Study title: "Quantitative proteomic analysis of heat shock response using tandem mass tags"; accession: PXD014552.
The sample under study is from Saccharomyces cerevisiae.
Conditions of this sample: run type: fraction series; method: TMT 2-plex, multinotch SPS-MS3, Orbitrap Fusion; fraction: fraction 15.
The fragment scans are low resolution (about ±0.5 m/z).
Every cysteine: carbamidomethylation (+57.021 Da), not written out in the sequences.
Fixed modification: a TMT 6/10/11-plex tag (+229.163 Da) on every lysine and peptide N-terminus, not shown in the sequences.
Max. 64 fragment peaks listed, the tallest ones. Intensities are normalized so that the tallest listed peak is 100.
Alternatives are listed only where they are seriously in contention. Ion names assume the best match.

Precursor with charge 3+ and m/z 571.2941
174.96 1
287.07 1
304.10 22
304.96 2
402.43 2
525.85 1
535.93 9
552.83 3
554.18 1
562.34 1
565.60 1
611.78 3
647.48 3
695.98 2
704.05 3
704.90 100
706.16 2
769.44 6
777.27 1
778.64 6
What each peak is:
304.10	y2 +ER
611.78	b7++
647.48	b8++ +A
704.90	b9++ +D
769.44	b10++ +E
Best candidate: KSESCTAADER (0.99)
Monoisotopic mass: 1710.8612 Da | Organism: Saccharomyces cerevisiae | Residues whose order the peaks leave open: K1-A7